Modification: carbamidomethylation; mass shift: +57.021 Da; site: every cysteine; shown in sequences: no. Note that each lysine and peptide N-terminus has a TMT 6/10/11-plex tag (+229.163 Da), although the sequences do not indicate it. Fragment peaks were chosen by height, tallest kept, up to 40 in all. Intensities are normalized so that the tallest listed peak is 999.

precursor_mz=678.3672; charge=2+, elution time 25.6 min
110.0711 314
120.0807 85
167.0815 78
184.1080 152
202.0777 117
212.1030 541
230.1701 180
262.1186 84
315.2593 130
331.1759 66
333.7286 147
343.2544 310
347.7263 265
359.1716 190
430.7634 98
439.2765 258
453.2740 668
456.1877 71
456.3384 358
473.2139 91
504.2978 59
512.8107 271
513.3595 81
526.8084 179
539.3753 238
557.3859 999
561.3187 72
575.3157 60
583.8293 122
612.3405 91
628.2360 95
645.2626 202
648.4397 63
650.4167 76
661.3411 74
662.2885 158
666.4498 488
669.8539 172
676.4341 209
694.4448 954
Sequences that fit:
1. IITHPNFNGN: 99%
Elemental formula: C58[13C]4H95N16[15N]O17 | Calculated monoisotopic mass: 1354.7196 Da | Mass error: +0.2 ppm | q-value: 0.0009 | From protein: Trypsin (P00761) | Order not fixed by the main ion series: P5-N6
What each peak is: immonium H (110.0711), immonium F (120.0807), PN-28 internal (184.1080), PN internal (212.1030), tag ion (230.1701), NF internal (262.1186), a1 (315.2593), b1 (343.2544), PNF internal (359.1716), b6^2+ (453.2740), b2 (456.3384), PNFN internal (473.2139), b7^2+ (526.8084), b3-18 (539.3753), b3 (557.3859), b8-17^2+ (575.3157), b8^2+ (583.8293), b9^2+ (612.3405), y6-17 (645.2626), y6 (662.2885), a4 (666.4498), parent-17^2+ (669.8539), b4-18 (676.4341), b4 (694.4448)

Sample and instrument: Origin (species): Chryseobacterium sp. P567. Conditions of this sample: strain: WX1; material: cells; time: 24 h; medium: doxycycline degradation medium. Proteins were subjected to digestion with trypsin. Instrument and fragmentation method: Orbitrap Exploris 480, HCD.